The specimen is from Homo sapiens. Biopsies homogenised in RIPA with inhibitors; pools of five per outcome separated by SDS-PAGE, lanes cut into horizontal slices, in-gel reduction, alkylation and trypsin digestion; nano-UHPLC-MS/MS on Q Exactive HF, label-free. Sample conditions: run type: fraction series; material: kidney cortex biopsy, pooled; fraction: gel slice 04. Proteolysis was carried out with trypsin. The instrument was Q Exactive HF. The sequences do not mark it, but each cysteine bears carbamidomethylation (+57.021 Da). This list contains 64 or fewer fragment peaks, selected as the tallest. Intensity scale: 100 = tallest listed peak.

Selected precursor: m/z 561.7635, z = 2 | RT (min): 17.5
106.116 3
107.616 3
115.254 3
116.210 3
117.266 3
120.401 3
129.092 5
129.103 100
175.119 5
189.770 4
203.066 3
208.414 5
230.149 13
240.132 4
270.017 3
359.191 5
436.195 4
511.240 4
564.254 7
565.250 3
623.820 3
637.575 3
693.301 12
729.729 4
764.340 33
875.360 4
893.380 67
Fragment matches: 175.119 is y1; 436.195 is y3; 564.254 is y4; 693.301 is y5; 764.340 is y6; 893.380 is y7; 511.240 is y8++; 230.149 is b2; 359.191 is b3; 875.360 is y7-H2O
Possible identities:
#1 TKEAEQTCR (confident)
Mods: only the fixed ones
Monoisotopic mass: 1121.5135 Da
Precursor error: -1.0 ppm
Bond coverage: 7 of 8
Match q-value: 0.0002
Source protein: Nuclear mitotic apparatus protein 1 (NUMA1, Q14980)
Protein's organism: Homo sapiens
Neutral mass: 1121.512 Da
Order not shown by the fragments: T7-C8